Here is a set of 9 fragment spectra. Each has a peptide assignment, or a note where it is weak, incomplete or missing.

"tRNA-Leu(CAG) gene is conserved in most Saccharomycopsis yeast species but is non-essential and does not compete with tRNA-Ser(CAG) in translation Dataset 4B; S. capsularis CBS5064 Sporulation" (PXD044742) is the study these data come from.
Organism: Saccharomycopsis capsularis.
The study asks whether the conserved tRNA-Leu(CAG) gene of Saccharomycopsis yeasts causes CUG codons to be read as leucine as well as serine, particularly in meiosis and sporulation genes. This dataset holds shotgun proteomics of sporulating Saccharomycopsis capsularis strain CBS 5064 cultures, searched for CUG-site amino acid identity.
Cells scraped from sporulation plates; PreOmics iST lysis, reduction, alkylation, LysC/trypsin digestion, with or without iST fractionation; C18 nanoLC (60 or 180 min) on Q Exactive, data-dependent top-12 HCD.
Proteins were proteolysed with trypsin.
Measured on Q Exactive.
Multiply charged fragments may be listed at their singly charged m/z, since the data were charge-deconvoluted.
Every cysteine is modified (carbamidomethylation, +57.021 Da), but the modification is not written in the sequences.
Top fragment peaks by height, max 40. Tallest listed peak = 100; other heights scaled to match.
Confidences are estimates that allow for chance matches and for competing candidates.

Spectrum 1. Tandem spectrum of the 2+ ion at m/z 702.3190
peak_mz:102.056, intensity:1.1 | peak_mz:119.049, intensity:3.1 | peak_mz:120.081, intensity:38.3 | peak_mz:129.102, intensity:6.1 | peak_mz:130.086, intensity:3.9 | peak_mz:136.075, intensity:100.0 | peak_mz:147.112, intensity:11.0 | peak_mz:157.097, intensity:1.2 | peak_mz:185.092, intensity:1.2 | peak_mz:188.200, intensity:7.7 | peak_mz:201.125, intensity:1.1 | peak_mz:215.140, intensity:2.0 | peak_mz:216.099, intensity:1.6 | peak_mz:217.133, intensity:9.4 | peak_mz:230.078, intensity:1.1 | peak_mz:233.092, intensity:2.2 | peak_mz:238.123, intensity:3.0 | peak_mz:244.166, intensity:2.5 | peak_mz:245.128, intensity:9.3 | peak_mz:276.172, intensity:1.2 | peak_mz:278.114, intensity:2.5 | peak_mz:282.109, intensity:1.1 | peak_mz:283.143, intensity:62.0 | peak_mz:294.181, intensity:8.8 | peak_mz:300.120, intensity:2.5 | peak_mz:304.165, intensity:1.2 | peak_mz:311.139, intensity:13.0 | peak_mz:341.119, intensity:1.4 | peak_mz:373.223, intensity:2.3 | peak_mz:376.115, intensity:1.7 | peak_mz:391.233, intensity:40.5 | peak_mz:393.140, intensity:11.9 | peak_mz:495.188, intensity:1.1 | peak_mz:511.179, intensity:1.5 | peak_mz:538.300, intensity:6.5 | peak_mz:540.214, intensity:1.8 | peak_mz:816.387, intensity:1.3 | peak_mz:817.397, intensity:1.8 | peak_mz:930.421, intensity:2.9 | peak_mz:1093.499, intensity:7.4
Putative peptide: unknown

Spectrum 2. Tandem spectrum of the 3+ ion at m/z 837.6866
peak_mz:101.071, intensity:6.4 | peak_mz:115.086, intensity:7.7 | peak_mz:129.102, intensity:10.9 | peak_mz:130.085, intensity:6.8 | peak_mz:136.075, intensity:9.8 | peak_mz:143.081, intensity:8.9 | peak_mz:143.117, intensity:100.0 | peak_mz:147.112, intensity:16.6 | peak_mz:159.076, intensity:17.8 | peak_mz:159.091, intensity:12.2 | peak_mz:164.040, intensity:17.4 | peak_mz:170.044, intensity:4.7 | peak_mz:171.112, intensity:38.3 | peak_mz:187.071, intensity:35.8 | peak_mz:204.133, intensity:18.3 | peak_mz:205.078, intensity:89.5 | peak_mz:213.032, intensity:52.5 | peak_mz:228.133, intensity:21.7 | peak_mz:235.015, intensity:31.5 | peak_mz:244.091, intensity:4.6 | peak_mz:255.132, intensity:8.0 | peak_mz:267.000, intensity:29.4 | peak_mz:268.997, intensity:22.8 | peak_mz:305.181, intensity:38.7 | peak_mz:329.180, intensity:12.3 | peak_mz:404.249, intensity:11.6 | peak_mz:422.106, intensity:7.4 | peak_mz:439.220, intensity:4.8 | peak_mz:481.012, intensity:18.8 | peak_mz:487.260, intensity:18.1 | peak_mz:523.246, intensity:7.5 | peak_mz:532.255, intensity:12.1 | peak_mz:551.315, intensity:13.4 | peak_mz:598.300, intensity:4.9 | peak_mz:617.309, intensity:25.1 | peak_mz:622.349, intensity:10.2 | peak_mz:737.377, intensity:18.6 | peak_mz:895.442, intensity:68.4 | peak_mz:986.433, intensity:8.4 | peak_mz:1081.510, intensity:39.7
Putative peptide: unidentified

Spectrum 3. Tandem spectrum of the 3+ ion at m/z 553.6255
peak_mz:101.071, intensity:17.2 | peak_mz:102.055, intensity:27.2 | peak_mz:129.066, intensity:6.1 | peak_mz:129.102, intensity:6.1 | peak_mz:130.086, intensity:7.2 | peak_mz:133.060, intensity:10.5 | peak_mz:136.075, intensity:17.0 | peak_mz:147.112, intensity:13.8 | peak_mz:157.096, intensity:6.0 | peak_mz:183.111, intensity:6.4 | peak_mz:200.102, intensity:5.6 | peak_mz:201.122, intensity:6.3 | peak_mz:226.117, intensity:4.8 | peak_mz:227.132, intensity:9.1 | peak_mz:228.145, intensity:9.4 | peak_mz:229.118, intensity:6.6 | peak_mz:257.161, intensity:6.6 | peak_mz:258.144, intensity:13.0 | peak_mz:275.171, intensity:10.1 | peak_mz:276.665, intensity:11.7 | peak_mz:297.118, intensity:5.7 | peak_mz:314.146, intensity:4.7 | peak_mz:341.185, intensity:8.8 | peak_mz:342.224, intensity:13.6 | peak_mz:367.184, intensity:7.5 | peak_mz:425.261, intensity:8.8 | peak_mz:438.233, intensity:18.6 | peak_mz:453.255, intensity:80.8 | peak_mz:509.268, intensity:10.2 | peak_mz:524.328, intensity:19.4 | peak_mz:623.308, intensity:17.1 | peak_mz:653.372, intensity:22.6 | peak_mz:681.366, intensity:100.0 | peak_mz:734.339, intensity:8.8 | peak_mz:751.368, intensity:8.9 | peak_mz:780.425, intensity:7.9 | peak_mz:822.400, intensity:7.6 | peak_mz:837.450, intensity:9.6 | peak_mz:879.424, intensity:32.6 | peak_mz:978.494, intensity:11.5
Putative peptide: no reliable match

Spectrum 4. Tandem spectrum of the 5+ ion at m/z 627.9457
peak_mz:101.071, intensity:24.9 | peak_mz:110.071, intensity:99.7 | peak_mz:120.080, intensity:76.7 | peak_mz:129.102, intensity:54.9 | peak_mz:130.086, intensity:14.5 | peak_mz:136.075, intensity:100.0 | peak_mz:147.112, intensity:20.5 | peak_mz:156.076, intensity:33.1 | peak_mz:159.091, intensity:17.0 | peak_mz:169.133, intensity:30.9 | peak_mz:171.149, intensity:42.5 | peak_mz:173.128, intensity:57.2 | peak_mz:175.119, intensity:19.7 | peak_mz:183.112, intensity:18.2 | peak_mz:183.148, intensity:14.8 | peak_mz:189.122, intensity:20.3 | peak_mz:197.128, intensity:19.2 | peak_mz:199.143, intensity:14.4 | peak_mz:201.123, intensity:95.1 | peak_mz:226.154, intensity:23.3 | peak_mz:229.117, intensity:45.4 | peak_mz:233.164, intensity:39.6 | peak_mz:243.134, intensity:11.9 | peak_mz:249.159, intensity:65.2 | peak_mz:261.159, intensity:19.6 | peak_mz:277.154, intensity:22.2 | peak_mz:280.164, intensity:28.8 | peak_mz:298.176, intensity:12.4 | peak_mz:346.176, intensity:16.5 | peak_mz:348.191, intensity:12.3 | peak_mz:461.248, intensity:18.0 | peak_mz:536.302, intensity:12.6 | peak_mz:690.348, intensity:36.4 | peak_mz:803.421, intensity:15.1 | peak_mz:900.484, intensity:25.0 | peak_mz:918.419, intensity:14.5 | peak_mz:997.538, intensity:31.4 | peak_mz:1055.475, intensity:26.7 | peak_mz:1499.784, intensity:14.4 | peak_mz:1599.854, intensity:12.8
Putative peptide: IFSLPKPDDVHHLVVVQVDPPLTQGQTR (prob. 0.90)
Molecular formula: C142H227N39O41
Calculated mass: 3134.6877 Da
Error: +1.4 ppm
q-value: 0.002
Fragment matches: 101.071 Imm-Q, 110.071 Imm-H, 120.080 Imm-F, 175.119 y1, 233.164 a2, 261.159 b2, 280.164 internal SLP-H2O, 298.176 internal SLP, 348.191 b3, 461.248 y4, 690.348 y6, 900.484 y8, 997.538 y9, 1499.784 b13

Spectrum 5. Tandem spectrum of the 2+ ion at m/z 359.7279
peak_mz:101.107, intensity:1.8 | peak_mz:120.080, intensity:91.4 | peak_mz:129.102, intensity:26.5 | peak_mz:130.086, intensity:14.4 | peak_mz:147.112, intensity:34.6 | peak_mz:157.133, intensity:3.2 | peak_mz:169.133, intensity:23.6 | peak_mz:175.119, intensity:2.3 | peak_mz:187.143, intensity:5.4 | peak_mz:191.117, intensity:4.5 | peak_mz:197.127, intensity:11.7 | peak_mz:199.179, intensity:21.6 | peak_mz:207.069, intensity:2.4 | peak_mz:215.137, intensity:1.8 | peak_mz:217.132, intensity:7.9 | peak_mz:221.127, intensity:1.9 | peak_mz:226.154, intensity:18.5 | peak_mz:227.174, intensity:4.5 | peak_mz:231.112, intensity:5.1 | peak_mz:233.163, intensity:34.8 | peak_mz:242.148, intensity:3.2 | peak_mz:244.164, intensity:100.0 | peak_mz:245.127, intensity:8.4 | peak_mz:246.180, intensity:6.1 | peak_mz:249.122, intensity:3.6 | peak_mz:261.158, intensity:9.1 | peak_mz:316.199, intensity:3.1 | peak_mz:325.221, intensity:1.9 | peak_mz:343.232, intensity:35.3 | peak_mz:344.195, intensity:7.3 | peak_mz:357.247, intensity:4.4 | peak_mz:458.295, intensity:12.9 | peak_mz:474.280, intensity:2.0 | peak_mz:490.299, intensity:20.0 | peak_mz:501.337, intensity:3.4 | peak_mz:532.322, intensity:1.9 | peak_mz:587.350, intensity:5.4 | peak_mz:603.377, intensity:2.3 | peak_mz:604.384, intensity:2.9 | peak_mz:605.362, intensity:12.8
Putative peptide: unidentified

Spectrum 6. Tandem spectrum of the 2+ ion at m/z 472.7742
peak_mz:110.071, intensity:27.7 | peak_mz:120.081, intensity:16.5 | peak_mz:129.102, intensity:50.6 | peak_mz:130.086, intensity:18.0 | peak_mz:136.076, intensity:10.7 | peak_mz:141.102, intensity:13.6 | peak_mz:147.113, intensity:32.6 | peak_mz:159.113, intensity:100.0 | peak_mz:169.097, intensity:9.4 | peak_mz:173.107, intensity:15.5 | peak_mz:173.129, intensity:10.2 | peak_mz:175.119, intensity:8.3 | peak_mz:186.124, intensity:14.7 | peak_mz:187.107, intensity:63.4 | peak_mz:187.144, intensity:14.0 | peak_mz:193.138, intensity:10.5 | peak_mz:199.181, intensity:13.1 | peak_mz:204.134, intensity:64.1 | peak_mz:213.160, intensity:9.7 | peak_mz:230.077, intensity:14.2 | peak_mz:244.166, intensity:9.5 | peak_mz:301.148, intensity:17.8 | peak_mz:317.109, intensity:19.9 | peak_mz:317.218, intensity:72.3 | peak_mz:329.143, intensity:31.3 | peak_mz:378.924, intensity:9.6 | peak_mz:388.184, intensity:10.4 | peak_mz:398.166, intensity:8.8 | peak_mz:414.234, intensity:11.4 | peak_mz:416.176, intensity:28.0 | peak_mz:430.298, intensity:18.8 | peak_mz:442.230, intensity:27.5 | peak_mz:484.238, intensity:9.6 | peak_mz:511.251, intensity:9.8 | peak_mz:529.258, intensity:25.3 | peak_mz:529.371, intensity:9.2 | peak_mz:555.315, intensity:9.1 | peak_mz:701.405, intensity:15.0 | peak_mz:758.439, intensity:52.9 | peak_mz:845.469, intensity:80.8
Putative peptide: VSGGDVIIGK (prob. 0.99)
Molecular formula: C41H73N11O14
Calculated mass: 943.5338 Da
Error: +0.0 ppm
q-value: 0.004
Fragment matches: 129.102 y1-H2O, 130.086 y1-NH3, 147.113 y1, 159.113 a2, 169.097 b2-H2O, 186.124 y2-H2O, 187.107 b2, 204.134 y2, 213.160 internal VI, 230.077 internal GGD, 301.148 b4, 317.109 internal SGGD, 317.218 y3, 329.143 internal GGDV, 388.184 a5, 398.166 b5-H2O, 414.234 y9-H2O(2+), 416.176 b5, 430.298 y4, 529.371 y5, 758.439 y8, 845.469 y9

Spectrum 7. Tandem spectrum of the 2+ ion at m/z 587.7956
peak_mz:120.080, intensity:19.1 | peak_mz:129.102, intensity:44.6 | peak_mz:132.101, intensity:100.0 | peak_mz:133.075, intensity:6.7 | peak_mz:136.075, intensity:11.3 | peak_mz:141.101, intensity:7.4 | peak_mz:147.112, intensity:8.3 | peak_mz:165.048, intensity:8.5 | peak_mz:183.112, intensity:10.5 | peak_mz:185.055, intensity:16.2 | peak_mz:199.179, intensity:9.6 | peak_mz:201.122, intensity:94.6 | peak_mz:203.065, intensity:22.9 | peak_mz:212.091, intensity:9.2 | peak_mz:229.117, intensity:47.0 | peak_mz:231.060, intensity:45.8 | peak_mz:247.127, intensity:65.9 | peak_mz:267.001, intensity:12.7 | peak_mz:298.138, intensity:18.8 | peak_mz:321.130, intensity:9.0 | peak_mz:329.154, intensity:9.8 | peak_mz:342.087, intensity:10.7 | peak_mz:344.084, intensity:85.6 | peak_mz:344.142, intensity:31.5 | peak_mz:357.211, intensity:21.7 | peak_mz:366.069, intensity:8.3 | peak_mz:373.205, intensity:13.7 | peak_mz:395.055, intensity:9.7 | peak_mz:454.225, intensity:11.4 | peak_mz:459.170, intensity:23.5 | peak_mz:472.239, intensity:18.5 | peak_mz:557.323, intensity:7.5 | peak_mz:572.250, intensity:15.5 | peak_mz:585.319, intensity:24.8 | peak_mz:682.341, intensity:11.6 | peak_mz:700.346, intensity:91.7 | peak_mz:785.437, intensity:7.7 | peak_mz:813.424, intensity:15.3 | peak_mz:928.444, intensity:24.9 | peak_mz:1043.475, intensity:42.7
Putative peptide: unidentified

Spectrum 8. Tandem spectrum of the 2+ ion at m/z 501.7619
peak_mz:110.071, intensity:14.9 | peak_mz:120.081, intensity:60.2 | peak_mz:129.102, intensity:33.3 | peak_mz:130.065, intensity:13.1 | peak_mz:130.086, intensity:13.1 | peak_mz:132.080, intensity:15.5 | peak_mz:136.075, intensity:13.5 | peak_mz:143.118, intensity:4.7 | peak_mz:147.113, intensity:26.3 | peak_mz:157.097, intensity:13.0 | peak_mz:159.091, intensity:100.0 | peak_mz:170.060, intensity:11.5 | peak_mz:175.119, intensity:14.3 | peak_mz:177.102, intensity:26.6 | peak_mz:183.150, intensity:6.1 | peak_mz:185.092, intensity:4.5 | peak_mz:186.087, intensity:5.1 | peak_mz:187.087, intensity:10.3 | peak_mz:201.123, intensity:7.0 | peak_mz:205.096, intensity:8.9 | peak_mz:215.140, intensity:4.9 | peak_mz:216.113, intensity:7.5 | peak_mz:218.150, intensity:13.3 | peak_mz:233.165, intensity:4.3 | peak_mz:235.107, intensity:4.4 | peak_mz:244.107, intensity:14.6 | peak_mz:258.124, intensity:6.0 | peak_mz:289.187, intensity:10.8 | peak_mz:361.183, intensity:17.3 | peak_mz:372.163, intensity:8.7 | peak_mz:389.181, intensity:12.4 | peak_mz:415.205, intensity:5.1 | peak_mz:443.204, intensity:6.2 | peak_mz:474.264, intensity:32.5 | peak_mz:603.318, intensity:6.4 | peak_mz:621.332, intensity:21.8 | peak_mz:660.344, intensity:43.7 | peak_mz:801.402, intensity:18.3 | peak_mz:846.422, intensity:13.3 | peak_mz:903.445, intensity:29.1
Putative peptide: VGWGQWAAK (prob. 0.99)
Molecular formula: C48H67N13O11
Calculated mass: 1001.5083 Da
Error: +0.9 ppm
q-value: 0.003
Fragment matches: 129.102 a2, 130.086 y1-NH3, 147.113 y1, 157.097 b2, 159.091 Imm-W, 186.087 internal GQ, 201.123 y2-NH3, 216.113 internal GW-CO, 218.150 y2, 244.107 internal GW, 258.124 internal WA, 289.187 y3, 415.205 y7-NH3(2+), 443.204 internal GQWA, 603.318 y5, 660.344 y6, 846.422 y7, 903.445 y8

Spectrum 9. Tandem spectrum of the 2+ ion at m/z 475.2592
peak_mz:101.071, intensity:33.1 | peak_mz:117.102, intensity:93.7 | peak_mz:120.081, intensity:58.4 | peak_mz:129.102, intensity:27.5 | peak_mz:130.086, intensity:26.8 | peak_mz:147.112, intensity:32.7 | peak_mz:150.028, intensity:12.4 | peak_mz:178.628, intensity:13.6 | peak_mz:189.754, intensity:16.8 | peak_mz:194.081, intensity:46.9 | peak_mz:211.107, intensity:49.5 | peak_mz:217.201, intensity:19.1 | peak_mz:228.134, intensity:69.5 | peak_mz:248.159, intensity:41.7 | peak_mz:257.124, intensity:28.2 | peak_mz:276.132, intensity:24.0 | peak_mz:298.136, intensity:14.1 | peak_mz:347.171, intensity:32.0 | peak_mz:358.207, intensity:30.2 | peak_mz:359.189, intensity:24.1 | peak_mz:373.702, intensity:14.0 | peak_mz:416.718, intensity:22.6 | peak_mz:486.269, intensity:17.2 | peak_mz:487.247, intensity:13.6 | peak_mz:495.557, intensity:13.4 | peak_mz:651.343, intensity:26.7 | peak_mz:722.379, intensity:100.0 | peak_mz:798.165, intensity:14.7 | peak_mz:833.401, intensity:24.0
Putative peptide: unassigned